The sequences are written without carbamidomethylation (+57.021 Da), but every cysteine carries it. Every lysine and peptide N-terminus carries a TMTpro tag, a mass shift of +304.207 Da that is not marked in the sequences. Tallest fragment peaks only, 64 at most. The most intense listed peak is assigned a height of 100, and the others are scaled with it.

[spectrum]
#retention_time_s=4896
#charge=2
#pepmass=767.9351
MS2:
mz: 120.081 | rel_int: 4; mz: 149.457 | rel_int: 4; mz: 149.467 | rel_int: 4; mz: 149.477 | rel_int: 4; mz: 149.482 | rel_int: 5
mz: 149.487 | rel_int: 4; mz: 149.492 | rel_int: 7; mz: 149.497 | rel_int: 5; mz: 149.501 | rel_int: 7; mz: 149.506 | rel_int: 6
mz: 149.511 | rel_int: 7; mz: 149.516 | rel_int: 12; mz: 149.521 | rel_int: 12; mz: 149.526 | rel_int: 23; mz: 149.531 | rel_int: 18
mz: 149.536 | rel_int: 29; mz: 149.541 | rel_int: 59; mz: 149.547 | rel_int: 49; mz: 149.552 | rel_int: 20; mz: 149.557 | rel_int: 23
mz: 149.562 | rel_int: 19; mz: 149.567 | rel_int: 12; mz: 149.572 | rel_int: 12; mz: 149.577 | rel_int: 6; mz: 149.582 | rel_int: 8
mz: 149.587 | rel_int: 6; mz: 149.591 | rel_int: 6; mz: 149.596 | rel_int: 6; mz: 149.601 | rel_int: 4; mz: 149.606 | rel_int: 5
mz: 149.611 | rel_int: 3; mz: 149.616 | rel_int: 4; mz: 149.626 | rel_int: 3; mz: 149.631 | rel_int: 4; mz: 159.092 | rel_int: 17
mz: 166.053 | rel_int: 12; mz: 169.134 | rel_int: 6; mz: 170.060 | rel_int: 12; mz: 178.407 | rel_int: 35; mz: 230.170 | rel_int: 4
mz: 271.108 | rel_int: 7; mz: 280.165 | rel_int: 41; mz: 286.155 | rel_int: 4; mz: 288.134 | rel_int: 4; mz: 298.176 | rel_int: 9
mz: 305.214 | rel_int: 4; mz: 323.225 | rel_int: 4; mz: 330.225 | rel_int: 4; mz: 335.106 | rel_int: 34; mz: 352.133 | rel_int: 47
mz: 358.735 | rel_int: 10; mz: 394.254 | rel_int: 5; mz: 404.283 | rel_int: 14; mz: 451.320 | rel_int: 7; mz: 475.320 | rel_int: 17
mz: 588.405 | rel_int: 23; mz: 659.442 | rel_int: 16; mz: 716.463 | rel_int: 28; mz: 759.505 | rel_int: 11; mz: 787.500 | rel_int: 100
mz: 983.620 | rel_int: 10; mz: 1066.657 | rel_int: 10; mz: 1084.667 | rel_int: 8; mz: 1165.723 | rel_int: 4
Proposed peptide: VAIAGAPVTVWM[Oxidation] - more likely than not; alternatively VAIAGAPVTVW[Oxidation]M - less likely
Source protein: Dipeptidyl peptidase 9 (DPP9, Q86TI2)
Neutral mass: 1533.856 Da
Fragment annotation under the best match: b6 at 787.500 | y2 at 352.133 | int. PVT-H2O at 280.165 | b5 at 716.463 | b3 at 588.405 | imm. W at 159.092 | b2 at 475.320 | b4 at 659.442 | b1 at 404.283 | y1 at 166.053 | a6 at 759.505 | b9-H2O at 1066.657 | b8 at 983.620 | int. PVT at 298.176 | b9 at 1084.667 | intact tag at 305.214 | y2-CH4SO at 288.134 | b10-H2O at 1165.723

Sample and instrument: The sample analysed here came from Homo sapiens. Sample conditions: strain: HCT116; material: cell lysate; extract: soluble fraction after 48-58 °C heat gradient; multiplexed treatments: water control, O-acetyl-ADP-ribose, ADP-ribose, nicotinamide, NAD, AMP (1 mM each). The digest was prepared with trypsin. MS instrument: Orbitrap Fusion Lumos | fragmentation: HCD.